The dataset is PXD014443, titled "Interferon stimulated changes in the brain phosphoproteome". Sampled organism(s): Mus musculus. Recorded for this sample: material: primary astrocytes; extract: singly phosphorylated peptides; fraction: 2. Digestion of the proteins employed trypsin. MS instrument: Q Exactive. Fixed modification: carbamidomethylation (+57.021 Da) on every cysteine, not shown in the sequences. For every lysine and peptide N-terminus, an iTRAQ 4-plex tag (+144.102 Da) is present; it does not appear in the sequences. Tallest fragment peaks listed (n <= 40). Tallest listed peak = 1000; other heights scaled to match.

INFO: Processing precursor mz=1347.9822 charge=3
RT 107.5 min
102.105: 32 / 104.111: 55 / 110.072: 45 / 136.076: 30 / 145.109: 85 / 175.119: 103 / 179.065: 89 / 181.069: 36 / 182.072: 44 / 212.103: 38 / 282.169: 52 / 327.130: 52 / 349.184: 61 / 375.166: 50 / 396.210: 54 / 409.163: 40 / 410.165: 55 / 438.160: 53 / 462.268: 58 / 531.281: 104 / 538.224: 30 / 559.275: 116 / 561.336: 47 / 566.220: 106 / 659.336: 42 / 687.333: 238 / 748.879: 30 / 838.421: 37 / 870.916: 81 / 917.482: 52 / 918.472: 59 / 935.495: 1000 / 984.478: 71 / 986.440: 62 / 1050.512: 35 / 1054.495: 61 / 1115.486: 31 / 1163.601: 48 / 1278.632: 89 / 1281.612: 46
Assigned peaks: 175.119 y1 +R, 349.184 y3 +SS, 462.268 y4 +L, 561.336 y5 +V, 935.495 y8 +PNY, 1050.512 y9 +D, 1163.601 y10 +L, 1278.632 y11 +D, 282.169 b1 +H, 396.210 b3 +GG, 559.275 b4 +Y, 687.333 b5 +Q, 986.440 b8 +PSD, 1115.486 b9 +E, 870.916 b13(2+), 984.478 b15(2+) +LN, 917.482 y8-18, 918.472 y8-17, 531.281 a4, 659.336 a5, 212.103 int. NP, 327.130 int. NPD, 375.166 int. PNY, 566.220 int. PSDEH, 838.421 int. PSDEHK, 110.072 imm(H), 136.076 imm(Y), 145.109 intact tag
Candidate: HGGYQPSDEHKTDLNPDNLQGGDDLDPNYVLSSR
Probability: 90%
Mods: only the fixed ones; Molecular formula: C166[13C]6H261N49[15N]2O62; Mass error: +6.6 ppm; Backbone bonds with an ion: 16 of 33; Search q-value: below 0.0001; From protein: Creatine kinase B-type (Ckb, Q04447); Protein positions: 97-130; Organism: Mus musculus; Residues whose order the peaks leave open: P6-D8, H10-D13, L14-N15, P16-D23, P27-Y29